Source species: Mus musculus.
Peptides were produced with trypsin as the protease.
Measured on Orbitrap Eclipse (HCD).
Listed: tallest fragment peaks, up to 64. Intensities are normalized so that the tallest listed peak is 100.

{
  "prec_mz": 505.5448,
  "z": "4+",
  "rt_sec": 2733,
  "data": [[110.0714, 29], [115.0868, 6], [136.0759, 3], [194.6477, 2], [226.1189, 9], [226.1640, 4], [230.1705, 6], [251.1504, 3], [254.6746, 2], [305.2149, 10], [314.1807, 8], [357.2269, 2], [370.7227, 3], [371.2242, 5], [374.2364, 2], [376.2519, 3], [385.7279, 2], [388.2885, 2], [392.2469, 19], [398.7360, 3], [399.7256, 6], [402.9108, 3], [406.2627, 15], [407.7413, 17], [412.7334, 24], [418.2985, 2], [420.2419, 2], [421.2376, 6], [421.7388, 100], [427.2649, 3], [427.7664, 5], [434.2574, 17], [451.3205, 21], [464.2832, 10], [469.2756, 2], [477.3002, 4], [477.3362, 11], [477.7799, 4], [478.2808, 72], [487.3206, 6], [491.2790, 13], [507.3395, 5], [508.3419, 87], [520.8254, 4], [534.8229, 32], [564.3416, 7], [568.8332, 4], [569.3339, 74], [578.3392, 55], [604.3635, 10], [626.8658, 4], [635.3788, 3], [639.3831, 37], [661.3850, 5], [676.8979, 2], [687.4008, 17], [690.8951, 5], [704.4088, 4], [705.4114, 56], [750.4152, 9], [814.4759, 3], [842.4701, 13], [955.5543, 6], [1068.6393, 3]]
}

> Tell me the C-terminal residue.
Lysine, K.

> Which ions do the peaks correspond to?
451.3205 is y1 +K[TMTpro]; 226.1640 is y1++; 508.3419 is y2 +G; 254.6746 is y2++; 639.3831 is y3 +M; 376.2519 is b1 +[TMTpro]-A; 491.2790 is b2 +D; 604.3635 is b3 +L; 705.4114 is b4 +T; 842.4701 is b5 +H; 421.7388 is b5++; 955.5543 is b6 +L; 478.2808 is b6++; 1068.6393 is b7 +L; 534.8229 is b7++; 578.3392 is b8++ +S; 626.8658 is b9++ +P; 690.8951 is b10++ +Q; 750.4152 is y4-NH3; 687.4008 is b4-H2O; 412.7334 is b5-H2O++; 469.2756 is b6-H2O++; 569.3339 is b8-H2O++; 814.4759 is a5; 226.1189 is internal PQ; 251.1504 is internal HL; 110.0714 is Imm-H; 305.2149 is intact tag

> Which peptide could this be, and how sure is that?
[TMTpro]-ADLTHLLSPQMGK[TMTpro]
Confidence: 99%
Also possible: n/a

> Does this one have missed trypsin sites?
There are none.